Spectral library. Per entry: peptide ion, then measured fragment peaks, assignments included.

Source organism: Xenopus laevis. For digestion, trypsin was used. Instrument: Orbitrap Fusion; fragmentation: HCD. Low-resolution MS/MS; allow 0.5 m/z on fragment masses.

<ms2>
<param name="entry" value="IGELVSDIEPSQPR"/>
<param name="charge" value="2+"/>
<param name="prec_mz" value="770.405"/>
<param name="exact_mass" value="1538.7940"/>
<m_z>129.1 136.1 147.1 175.2 235.1 251.2 262.1 263.1 277.1 293.1 300.1 303.2 332.2 341.2 375.1 399.1 406.2 436.3 440.2 477.2 569.2 584.2 585.1 608.3 665.2 686.8 707.3 713.4 753.2 806.3 822.0 823.5 923.5 941.4 979.4 1028.5 1029.6 1036.5 1037.5 1127.5</m_z>
<h>81 89 40 31 36 27 67 35 67 45 64 48 27 33 33 34 55 35 53 37 45 62 31 28 27 39 27 28 61 31 39 27 41 39 37 100 67 46 28 44</h>
<ion>"" "" "" "y1" "" "" "" "" "" "" "b3" "" "" "" "" "" "" "" "" "" "" "y5" "y5 13C" "" "" "" "" "y6" "" "" "" "" "" "y8" "" "y9" "y9 13C" "" "" "y10"</ion>
</ms2>
Confidence: 99%

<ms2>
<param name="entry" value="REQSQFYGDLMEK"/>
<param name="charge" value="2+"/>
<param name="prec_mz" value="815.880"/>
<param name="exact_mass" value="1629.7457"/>
<m_z>129.1 130.1 147.1 240.1 258.2 276.1 355.1 407.3 491.8 520.3 555.9 629.3 631.2 635.6 638.3 686.3 697.4 735.3 765.6 766.5 772.0 776.3 797.0 807.1 888.8 921.9 939.4 1079.3 1111.5 1112.4 1113.2 1136.0 1224.6 1225.7 1258.9 1311.0 1355.5 1356.6 1484.7 1485.7</m_z>
<h>23 22 45 13 22 21 27 25 13 30 22 21 19 16 30 22 26 30 27 21 21 22 28 47 17 12 20 14 100 48 14 13 31 18 13 14 27 23 24 22</h>
<ion>"a1 or y1-H2O" "" "y1" "" "a2 or y2-H2O" "y2" "" "y3" "" "y4" "" "b5" "" "" "" "" "" "" "" "" "" "b6" "" "precursor-H2O(2+)" "" "" "b7" "" "b9" "b9 13C" "" "" "b10" "b10 13C" "" "" "b11" "b11 13C" "b12" "b12 13C"</ion>
</ms2>
Confidence: 99%

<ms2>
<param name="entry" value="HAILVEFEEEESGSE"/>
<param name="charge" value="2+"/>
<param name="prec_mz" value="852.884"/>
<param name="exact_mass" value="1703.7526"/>
<m_z>127.0 129.1 138.0 145.0 148.1 163.0 204.0 209.1 211.1 217.1 235.1 259.0 322.1 361.1 435.3 436.3 472.3 514.6 534.4 651.3 663.3 664.3 799.3 810.3 825.2 837.9 840.1 939.3 940.3 962.6 963.6 1006.3 1042.7 1068.5 1070.5 1084.5 1151.2 1197.5 1198.5 1327.7</m_z>
<h>62 85 71 65 61 51 58 39 36 62 66 63 54 50 86 34 30 39 86 29 70 29 32 100 40 37 50 78 32 81 39 30 56 49 35 44 95 45 49 40</h>
<ion>"" "" "" "" "y1" "" "" "b2" "" "" "y2" "" "b3" "" "b4" "b4 13C" "" "" "b5" "" "b6" "b6 13C" "" "b7" "" "" "" "b8" "b8 13C" "" "" "" "" "b9" "" "" "" "b10" "" ""</ion>
</ms2>
Confidence: 99%